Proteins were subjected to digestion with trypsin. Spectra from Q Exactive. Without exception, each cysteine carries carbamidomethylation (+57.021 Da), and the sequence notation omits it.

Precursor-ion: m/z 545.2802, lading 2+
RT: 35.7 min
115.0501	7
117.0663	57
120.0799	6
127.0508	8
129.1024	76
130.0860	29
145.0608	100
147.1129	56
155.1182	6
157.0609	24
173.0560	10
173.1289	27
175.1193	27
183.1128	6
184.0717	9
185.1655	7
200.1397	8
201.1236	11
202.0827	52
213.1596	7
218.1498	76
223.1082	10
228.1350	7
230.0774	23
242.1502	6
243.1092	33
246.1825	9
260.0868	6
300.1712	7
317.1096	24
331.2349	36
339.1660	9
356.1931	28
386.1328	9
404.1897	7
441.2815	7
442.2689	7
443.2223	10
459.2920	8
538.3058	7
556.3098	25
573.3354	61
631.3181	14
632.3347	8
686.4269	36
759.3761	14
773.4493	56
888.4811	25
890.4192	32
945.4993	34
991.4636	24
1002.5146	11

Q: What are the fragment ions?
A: 115.0501 internal GG, 117.0663 a(2), 127.0508 b(2)-H2O, 129.1024 y(1)-H2O, 130.0860 y(1)-NH3, 145.0608 b(2), 147.1129 y(1), 173.0560 internal GD, 184.0717 b(3)-H2O, 200.1397 y(2)-H2O, 201.1236 y(2)-NH3, 202.0827 b(3), 218.1498 y(2), 228.1350 internal LN, 230.0774 internal GGD, 242.1502 internal QI, 243.1092 internal NQ, 260.0868 internal GDS, 317.1096 b(4), 331.2349 y(3), 356.1931 internal LNQ, 386.1328 b(5)-H2O, 441.2815 y(4)-H2O, 442.2689 y(4)-NH3, 443.2223 internal SLNQ, 459.2920 y(4), 556.3098 y(5)-NH3, 573.3354 y(5), 686.4269 y(6), 773.4493 y(7), 888.4811 y(8), 945.4993 y(9), 1002.5146 y(10)

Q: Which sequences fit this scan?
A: SGGDSLNQIAK [0.99]
Probably co-isolated: VTMQNLNDR, 2+, precursor 545.77. Ions: 175.1193 y(1), 404.1897 y(3), 631.3181 y(5), 759.3761 y(6), 890.4192 y(7), 991.4636 y(8)